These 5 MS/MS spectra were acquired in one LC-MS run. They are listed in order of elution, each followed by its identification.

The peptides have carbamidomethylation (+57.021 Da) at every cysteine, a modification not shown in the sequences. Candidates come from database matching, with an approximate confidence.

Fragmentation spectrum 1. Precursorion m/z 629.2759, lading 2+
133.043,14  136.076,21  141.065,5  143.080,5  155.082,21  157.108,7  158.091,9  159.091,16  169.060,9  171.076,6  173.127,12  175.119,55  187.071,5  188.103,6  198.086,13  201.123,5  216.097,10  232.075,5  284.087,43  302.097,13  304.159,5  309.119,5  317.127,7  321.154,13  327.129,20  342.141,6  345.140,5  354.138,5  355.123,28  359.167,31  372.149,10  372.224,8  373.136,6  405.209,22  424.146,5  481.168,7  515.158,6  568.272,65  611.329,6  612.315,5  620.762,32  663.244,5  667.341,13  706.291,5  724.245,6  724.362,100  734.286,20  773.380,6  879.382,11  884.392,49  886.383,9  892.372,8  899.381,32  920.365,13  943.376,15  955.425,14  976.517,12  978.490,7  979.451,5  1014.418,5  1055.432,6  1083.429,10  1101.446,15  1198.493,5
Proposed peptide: RSDGSCAWYR
Match confidence: confident, 99%
Cleavages seen: 6 of 9
Peak identities: 133.043 (C(cam) immonium) | 136.076 (Y immonium) | 157.108 (y1-H2O) | 158.091 (y1-NH3) | 159.091 (W immonium) | 175.119 (y1) | 321.154 (y2-NH3) | 342.141 (b3-NH3) | 359.167 (b3) | 620.762 (precursor-NH3^2) | 663.244 (b6) | 706.291 (a7) | 734.286 (b7) | 892.372 (a8) | 899.381 (y7) | 920.365 (b8) | 1055.432 (a9) | 1083.429 (b9) | 1101.446 (y9)

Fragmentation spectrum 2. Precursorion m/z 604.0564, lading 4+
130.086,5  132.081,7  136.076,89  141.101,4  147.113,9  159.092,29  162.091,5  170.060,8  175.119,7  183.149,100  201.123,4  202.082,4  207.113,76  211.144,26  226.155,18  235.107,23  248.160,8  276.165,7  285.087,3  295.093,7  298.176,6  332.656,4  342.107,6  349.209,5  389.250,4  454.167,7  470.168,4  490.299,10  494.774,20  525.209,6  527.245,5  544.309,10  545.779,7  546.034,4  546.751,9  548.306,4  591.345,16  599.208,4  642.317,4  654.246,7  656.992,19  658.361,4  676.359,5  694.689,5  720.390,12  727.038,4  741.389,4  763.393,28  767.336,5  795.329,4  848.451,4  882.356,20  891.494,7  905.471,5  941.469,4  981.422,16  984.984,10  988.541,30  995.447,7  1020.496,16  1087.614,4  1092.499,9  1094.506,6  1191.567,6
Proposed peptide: YAPISGGDHAEIDVPKSQQATTK
Match confidence: confident, 99%
Cleavages seen: 14 of 22
Peak identities: 130.086 (y1-NH3) | 136.076 (Y immonium) | 147.113 (y1) | 183.149 (int PI-CO) | 201.123 (int IS) | 202.082 (int SGG) | 207.113 (a2) | 211.144 (int PI) | 226.155 (int PK) | 235.107 (b2) | 248.160 (y2) | 298.176 (int PIS) | 349.209 (y3) | 494.774 (y9^2) | 527.245 (int PISGGD) | 544.309 (y10^2) | 548.306 (y5) | 656.992 (y19^3) | 658.361 (y12^2) | 676.359 (y6) | 694.689 (y20^3) | 727.038 (y21^3) | 763.393 (y7) | 891.494 (y8) | 941.469 (y18^2) | 984.984 (y19^2) | 988.541 (y9) | 1087.614 (y10)

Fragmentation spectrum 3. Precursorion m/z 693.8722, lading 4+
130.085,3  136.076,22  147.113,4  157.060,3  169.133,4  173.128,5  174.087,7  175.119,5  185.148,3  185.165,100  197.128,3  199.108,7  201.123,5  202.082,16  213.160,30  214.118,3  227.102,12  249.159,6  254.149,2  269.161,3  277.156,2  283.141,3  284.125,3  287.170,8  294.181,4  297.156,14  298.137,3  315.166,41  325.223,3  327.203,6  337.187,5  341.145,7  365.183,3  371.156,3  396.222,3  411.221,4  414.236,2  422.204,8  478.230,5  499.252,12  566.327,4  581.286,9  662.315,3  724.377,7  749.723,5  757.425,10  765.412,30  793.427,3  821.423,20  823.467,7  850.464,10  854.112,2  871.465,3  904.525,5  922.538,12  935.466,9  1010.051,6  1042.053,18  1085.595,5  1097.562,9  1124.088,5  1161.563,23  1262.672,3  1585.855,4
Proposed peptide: LVNSLYPEGSKPVKVPENPPSM[Oxidation]VFK
Match confidence: fairly confident, 90%
Cleavages seen: 11 of 24
Peak identities: 130.085 (y1-NH3) | 136.076 (Y immonium) | 147.113 (y1) | 173.128 (int SL-CO) | 174.087 (int NS-CO) | 185.165 (a2) | 197.128 (y3^2) | 199.108 (int PE-CO) | 201.123 (int SL) | 202.082 (int NS) | 213.160 (b2) | 214.118 (int VN) | 227.102 (int PE) | 277.156 (y2-NH3) | 284.125 (int PEG) | 294.181 (y2) | 297.156 (int NSL-H2O) | 315.166 (int NSL) | 325.223 (int KPV) | 327.203 (b3) | 341.145 (int PEN) | 371.156 (int PEGS) | 396.222 (b4-H2O) | 411.221 (y7^2) | 414.236 (b4) | 478.230 (int NSLY) | 499.252 (int PEGSK) | 581.286 (y10^2) | 724.377 (y6) | 757.425 (y7-CH4SO) | 821.423 (y7) | 854.112 (y23^3) | 871.465 (y8-CH4SO) | 935.466 (y8) | 1010.051 (y19-CH4SO^2) | 1042.053 (y19^2) | 1097.562 (y10-CH4SO) | 1161.563 (y10)

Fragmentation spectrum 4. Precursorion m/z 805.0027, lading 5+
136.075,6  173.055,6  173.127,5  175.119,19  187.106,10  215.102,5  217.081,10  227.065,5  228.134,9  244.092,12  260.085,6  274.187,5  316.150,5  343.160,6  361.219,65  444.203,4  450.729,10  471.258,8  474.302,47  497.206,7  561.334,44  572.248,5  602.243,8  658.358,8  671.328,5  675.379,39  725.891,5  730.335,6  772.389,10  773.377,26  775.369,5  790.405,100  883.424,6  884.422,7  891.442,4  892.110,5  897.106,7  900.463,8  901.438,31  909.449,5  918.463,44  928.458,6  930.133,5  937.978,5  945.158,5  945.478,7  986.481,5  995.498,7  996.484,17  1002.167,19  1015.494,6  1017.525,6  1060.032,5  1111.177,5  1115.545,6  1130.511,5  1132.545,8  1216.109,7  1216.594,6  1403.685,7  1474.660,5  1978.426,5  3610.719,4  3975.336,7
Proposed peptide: GDSPASSKPVSINYKTEIDKPSQMQVTDVQDNSISVR
Match confidence: confident, 99%
Cleavages seen: 19 of 36
Peak identities: 136.075 (Y immonium) | 173.055 (b2) | 175.119 (y1) | 187.106 (int VS) | 215.102 (int DV) | 217.081 (int TD) | 228.134 (int IN) | 244.092 (int QD) | 260.085 (b3) | 274.187 (y2) | 316.150 (int VTD) | 343.160 (int DVQ) | 361.219 (y3) | 450.729 (y8-H2O^2) | 471.258 (int PASSK) | 474.302 (y4) | 561.334 (y5) | 572.248 (int PSQMQ) | 602.243 (b7) | 658.358 (y6-NH3) | 675.379 (y6) | 730.335 (b8) | 772.389 (y7-H2O) | 773.377 (y7-NH3) | 790.405 (y7) | 897.106 (b25^3) | 900.463 (y8-H2O) | 901.438 (y8-NH3) | 918.463 (y8) | 930.133 (b26^3) | 937.978 (b18^2) | 986.481 (b19-H2O^2) | 995.498 (b19^2) | 1002.167 (b28^3) | 1017.525 (y9) | 1115.545 (y10-NH3) | 1132.545 (y10) | 1216.594 (y11-NH3) | 1403.685 (b14)

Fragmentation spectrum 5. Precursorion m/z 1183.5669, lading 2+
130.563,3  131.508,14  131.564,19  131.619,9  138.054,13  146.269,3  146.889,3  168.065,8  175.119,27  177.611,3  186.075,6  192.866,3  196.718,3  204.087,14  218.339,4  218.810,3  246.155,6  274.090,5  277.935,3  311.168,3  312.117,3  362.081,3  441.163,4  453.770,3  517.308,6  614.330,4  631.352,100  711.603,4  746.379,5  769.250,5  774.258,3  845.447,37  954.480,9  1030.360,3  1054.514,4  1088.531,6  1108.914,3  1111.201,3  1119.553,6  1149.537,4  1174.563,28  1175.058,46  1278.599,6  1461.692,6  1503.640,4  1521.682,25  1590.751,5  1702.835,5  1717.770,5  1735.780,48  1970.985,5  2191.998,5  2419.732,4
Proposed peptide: EEAESTLQSFRQDVDNASLAR
Match confidence: fairly confident, 90%
Cleavages seen: 9 of 20
Peak identities: 175.119 (y1) | 246.155 (y2) | 312.117 (b3-H2O) | 441.163 (b4-H2O) | 517.308 (y5) | 614.330 (y6-NH3) | 631.352 (y6) | 746.379 (y7) | 845.447 (y8) | 954.480 (y17^2) | 1054.514 (y19^2) | 1088.531 (y10) | 1174.563 (precursor-H2O^2) | 1175.058 (precursor-NH3^2) | 1278.599 (b11) | 1521.682 (b13) | 1702.835 (y15-NH3) | 1717.770 (b15-H2O) | 1735.780 (b15) | 2191.998 (b20)

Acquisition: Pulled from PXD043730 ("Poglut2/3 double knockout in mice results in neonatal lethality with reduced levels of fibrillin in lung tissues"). The sample material stems from Mus musculus. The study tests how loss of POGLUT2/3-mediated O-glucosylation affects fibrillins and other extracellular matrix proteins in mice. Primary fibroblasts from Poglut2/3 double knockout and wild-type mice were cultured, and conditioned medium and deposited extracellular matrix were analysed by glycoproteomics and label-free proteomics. Digestion protease: trypsin. Fragmentation was carried out by HCD, with Q Exactive as the instrument.